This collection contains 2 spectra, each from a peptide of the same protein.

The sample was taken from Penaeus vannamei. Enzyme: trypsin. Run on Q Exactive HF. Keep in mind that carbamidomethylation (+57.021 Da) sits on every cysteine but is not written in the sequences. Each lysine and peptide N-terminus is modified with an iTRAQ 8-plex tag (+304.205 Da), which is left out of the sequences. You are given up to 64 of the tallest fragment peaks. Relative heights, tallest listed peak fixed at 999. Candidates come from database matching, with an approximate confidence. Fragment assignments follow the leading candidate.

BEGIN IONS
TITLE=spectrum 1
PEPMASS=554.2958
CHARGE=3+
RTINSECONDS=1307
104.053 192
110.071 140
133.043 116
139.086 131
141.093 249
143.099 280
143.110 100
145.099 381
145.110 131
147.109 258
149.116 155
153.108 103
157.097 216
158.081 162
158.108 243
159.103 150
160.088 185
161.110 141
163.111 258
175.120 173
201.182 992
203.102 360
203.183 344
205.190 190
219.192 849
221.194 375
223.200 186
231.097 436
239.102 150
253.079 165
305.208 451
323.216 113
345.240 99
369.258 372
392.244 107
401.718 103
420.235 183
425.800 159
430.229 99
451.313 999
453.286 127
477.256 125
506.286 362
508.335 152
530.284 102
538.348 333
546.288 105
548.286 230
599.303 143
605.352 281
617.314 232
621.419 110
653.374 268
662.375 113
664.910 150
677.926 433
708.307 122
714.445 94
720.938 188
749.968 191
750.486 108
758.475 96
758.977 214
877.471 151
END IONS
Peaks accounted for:
| m/z | ion |
|---|---|
| 451.313 | y1 |
| 506.286 | b2 |
| 538.348 | y2 |
| 605.352 | b3 |
| 653.374 | y3 |
| 104.053 | imm. M |
| 877.471 | b7 |
| 662.375 | b4 |
| 392.244 | b1 |
Assignment: SNVGTGGMDSK
Confidence: confident, 99%
Could also be: n/a

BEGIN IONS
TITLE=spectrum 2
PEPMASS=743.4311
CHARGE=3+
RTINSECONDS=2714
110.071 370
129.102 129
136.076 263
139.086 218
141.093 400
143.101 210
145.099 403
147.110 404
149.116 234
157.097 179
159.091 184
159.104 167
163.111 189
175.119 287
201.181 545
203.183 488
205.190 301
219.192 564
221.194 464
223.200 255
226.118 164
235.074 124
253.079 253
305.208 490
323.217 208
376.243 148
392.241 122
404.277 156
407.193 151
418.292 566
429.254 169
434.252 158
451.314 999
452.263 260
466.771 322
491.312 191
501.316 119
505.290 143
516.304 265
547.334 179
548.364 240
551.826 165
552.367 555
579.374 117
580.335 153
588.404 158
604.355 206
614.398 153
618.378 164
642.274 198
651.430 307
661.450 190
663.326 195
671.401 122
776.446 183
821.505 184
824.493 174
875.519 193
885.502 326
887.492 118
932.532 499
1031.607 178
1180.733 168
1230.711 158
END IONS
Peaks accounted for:
| m/z | ion |
|---|---|
| 451.314 | y1 |
| 552.367 | y2 |
| 932.532 | b7 |
| 885.502 | y5 |
| 651.430 | y3 |
| 875.519 | b6 |
| 821.505 | y5-CH4SO |
| 776.446 | b5 |
| 1031.607 | b8 |
| 618.378 | b3 |
| 434.252 | b1 |
| 1230.711 | b11 |
| 505.290 | b2 |
Assignment: EALGTVGVAGAISM(ox)VTK
Confidence: confident, 99%
Could also be: n/a

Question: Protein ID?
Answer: Pyrroline-5-carboxylate synthetase (C7M84_005978, A0A3R7SUC6).

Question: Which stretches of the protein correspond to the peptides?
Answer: SNVGTGGMDSK (360-370), EALGTVGVAGAISMVTK (578-594).

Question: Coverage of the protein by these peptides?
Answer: 28 of 972 amino acid residues (3%).